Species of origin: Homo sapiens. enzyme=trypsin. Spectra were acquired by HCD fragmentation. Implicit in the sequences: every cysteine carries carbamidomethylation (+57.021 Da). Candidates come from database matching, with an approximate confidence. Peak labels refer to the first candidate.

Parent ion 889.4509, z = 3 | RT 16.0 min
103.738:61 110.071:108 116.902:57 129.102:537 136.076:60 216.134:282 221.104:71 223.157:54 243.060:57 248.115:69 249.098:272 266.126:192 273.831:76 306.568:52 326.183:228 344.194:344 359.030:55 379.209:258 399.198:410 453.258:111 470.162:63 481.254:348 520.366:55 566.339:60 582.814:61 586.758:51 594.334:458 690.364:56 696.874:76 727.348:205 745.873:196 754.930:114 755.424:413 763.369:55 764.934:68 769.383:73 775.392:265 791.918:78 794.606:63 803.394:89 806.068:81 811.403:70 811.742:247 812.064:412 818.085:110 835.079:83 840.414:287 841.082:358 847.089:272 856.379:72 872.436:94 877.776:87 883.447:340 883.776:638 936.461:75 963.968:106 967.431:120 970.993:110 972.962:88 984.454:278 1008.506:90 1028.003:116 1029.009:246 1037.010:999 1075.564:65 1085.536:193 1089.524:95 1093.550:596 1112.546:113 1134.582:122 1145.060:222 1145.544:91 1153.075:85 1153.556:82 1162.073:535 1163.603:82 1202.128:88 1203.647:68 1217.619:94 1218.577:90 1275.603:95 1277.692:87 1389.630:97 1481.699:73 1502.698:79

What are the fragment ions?
y_3 +HDK	399.198
y_6 +GRD	727.348
y_7 +E	856.379
y_8 +Q	984.454
y_9 +K	1112.546
y_10 +Y	1275.603
y_11 +N	1389.630
y_14^2 +QLL	872.436
y_15^2 +Q	936.461
y_17^2 +GS	1008.506
y_18^2 +G	1037.010
y_19^2 +L	1093.550
y_20^2 +H	1162.073
b_2 +SK	216.134
b_3 +Q	344.194
b_4 +H	481.254
b_5 +L	594.334
b_6^2 +G	326.183
b_11^2	582.814
b_12 +L	1277.692
b_20^2	1134.582
y_1-H2O	129.102
y_4-NH3^2	249.098
y_8-NH3	967.431
y_16-H2O^2	970.993
y_18-H2O^2	1028.003
y_20-H2O^2	1153.075
y_20-NH3^2	1153.556
y_21-NH3^2	1217.619
b_7-H2O	690.364
b_14-NH3^2	769.383
a_4	453.258
a_5	566.339
precursor-H2O^3	883.447
precursor-NH3^3	883.776
internal QH	266.126
internal QHL	379.209
Imm-H	110.071
Imm-Y	136.076

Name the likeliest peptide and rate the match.
1) SKQHLGGSQQLLNYKQEGRDHDK, 0.99

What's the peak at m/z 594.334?
The peak at m/z 594.334 comes from b_5, that is, the first 5 residues (SKQHL), charge 1+.

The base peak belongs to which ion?
m/z 1037.010 represents y_18^2, namely the last 18 residues (GGSQQLLNYKQEGRDHDK), charge 2+.